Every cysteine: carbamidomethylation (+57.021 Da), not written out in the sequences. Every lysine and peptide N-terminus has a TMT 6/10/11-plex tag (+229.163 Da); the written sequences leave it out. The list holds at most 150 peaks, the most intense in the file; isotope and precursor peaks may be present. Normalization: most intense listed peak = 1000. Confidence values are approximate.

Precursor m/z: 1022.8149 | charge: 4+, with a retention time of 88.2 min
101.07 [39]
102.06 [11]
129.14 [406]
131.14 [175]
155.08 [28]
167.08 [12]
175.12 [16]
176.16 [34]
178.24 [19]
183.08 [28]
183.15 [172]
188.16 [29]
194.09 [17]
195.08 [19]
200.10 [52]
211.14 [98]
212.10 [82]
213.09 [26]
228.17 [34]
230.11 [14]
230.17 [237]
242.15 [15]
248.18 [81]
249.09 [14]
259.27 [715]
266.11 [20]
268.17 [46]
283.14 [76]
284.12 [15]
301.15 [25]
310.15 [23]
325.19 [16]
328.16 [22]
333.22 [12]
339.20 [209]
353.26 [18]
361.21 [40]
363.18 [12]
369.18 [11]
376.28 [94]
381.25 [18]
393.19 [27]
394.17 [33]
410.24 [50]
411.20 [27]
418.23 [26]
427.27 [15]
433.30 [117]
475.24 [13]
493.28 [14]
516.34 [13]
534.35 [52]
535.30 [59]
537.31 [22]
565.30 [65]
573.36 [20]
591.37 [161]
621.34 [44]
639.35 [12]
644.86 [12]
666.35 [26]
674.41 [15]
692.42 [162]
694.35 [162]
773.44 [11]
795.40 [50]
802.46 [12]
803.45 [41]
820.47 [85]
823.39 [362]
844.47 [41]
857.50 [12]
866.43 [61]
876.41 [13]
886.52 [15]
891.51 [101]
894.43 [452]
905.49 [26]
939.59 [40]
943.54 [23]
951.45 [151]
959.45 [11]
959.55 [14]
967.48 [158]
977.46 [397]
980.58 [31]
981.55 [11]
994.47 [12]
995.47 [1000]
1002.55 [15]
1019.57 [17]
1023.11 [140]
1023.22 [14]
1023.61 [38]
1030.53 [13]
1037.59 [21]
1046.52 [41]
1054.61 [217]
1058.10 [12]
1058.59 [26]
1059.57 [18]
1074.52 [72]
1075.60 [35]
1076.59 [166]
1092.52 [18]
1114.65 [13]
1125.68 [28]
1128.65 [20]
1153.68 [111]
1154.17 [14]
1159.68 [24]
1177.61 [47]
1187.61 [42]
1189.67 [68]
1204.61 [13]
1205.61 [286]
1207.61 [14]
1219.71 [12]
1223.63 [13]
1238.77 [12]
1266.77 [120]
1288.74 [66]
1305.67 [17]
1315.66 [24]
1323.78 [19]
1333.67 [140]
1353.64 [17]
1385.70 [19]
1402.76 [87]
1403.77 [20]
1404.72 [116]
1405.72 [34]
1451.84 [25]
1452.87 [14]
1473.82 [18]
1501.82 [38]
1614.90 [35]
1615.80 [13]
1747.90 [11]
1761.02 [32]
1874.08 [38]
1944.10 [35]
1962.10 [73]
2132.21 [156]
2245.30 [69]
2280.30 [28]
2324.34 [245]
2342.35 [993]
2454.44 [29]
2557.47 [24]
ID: MGFEEATPIQAQTIPLGLSNKDVIGQAQTGTGK
Match confidence: 99%
Other possibilities: nothing close
Elemental formula: C171[13C]12H302N43[15N]3O56S | Calculated monoisotopic mass: 4087.2232 Da | Precursor error: +1.8 ppm | Cleavages seen: 25 of 32 | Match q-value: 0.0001 | Protein match: DEAD-box ATP-dependent RNA helicase CshA (cshA, P96614) | Protein positions: 21-53 | Species: Bacillus subtilis | Precursor neutral mass: 4087.230 Da
Peak assignments:
ion	m/z
imm. Q	101.07
imm. E	102.06
reporter ion	129.14
reporter ion	131.14
int(PI-CO)	183.15
int(QA)	200.10
int(PI)	211.14
int(QT-H2O)	212.10
int(QT)	230.11
tag ion	230.17
int(IQ)	242.15
int(PLG)	268.17
int(AQT-H2O)	283.14
int(AQT)	301.15
int(QAQ)	328.16
a1	333.22
int(PIQ)	339.20
b1	361.21
y1	376.28
int(IPLG)	381.25
int(PIQA)	410.24
b2	418.23
y2	433.30
y3-H2O	516.34
y3	534.35
a3	537.31
b3	565.30
y4-H2O	573.36
y4	591.37
int(PIQAQT)	639.35
a4	666.35
y5-H2O	674.41
y5	692.42
b4	694.35
a5	795.40
y6-H2O	802.46
y6-NH3	803.45
y6	820.47
b5	823.39
a6	866.43
b6-H2O	876.41
y7	891.51
b6	894.43
a7	967.48
b7-H2O	977.46
y15^2+	981.55
b7	995.47
y8-NH3	1002.55
y8	1019.57
y17-NH3^2+	1058.10
y9-NH3	1059.57
b8-H2O	1074.52
y9	1076.59
b8	1092.52
y18-NH3^2+	1114.65
a9	1177.61
b9-H2O	1187.61
y10	1189.67
b9	1205.61
y20-NH3^2+	1219.71
y11	1288.74
a10	1305.67
b10-H2O	1315.66
b10	1333.67
b13-H2O	1615.80
y15-H2O	1944.10
y15	1962.10
y17	2132.21
y18	2245.30
y19-H2O	2324.34
y19	2342.35

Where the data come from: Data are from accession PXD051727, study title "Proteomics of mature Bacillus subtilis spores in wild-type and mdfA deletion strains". Sample source (organism): Bacillus subtilis PY79. Sample conditions: strain: PY79; material: mature spores; extract: high pH reversed-phase peptide fraction; fraction: 6. Proteolytic enzyme: trypsin. The measurements were made on Orbitrap Fusion.